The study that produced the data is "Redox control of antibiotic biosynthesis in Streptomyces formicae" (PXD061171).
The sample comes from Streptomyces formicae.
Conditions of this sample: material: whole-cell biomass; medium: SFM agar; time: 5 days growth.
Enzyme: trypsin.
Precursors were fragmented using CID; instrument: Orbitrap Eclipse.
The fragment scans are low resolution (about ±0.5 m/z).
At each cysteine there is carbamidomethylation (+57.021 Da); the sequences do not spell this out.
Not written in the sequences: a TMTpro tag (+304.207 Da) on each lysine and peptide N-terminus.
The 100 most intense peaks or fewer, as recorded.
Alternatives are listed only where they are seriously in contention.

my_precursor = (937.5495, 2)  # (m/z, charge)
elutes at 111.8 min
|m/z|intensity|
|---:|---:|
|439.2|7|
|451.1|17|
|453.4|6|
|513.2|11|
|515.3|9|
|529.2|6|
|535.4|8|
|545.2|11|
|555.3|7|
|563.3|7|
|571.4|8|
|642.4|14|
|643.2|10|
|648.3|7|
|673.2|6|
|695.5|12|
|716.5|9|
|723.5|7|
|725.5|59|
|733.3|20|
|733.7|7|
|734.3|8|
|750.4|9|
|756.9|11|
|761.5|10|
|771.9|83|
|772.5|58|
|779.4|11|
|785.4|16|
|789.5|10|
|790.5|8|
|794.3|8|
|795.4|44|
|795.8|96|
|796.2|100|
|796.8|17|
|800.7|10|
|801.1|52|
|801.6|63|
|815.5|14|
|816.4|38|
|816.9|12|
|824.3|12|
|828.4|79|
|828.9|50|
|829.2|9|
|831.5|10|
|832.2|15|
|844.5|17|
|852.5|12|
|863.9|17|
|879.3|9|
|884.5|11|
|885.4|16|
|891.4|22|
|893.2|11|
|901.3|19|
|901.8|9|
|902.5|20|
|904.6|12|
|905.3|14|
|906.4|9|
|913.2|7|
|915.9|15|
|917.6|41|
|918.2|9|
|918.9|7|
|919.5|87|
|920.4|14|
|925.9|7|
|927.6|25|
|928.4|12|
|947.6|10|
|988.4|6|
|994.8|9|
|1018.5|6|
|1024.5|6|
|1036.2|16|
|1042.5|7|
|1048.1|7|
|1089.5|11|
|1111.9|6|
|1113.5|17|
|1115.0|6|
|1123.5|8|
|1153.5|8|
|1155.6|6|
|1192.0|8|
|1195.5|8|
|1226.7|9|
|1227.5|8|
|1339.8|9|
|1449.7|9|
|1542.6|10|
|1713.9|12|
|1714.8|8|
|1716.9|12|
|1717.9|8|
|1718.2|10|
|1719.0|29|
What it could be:
1. TELIADAALALLAER: probable, 90%
Molecular formula: C77[13C]7H145N19[15N]2O26
Mass error: -0.0 ppm
Cleavages seen: 7 of 14
From protein: Transcriptional regulator, TetR family (KY5_1072, A0A291Q2V2)
Fragment ions: {"785.4": "y7+", "927.6": "y9+", "1042.5": "y10+", "1113.5": "y11+", "1226.7": "y12+", "1339.8": "y13+", "535.4": "b2+", "648.3": "b3+", "761.5": "b4+", "947.6": "b6+", "1018.5": "b7+", "1089.5": "b8+", "1024.5": "y10-H2O+", "733.3": "a4+", "919.5": "a6+"}